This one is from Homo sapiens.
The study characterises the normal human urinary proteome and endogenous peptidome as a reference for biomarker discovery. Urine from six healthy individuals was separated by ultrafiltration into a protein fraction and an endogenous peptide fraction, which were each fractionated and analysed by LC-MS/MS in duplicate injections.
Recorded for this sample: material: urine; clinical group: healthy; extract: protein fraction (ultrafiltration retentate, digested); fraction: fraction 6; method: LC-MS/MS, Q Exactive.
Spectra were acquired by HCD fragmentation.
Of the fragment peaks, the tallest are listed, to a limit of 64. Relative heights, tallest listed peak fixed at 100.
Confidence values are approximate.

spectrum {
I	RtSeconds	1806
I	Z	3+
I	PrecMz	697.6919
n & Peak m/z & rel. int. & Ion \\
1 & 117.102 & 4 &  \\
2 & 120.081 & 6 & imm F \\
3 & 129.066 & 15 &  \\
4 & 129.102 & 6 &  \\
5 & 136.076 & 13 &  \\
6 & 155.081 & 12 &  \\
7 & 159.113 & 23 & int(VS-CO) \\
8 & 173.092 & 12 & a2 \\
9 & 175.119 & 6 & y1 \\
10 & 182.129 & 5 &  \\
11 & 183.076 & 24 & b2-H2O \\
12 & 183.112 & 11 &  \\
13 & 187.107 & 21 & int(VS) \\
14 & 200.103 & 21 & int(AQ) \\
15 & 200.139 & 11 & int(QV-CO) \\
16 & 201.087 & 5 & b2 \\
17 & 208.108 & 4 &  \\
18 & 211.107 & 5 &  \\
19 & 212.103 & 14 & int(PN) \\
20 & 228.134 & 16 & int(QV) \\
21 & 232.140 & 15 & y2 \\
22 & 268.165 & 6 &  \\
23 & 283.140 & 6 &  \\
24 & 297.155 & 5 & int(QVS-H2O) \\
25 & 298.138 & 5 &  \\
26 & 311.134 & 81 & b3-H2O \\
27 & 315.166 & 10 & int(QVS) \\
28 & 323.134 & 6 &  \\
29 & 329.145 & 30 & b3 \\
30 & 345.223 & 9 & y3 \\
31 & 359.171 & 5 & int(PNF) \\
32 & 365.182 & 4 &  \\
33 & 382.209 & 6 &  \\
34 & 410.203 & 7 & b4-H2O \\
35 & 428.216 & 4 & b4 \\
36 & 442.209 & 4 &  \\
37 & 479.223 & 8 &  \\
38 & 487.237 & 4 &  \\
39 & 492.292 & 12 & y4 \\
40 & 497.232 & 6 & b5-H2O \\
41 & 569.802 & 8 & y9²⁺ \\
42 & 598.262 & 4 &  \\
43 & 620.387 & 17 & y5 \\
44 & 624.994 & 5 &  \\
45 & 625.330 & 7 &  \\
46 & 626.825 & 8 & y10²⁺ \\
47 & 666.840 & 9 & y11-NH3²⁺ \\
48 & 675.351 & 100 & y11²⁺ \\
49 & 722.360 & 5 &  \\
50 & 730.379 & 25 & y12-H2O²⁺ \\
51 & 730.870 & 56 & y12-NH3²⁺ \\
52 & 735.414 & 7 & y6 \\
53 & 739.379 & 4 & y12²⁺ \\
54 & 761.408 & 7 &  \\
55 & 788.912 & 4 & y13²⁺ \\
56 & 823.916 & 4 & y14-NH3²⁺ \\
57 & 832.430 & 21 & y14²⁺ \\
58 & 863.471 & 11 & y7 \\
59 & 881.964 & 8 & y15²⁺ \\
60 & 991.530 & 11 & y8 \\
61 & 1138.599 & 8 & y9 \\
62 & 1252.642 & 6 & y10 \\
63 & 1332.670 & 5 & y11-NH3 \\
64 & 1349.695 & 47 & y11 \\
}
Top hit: EAQVSVQPNFQQDKFLGR - very high, 99%
Modified residues: none
Calculated monoisotopic mass: 2090.0545 Da
Mass error: -0.3 ppm
Explained intensity: 82%
Backbone bonds with an ion: 16 of 17
Precursor neutral mass: 2090.054 Da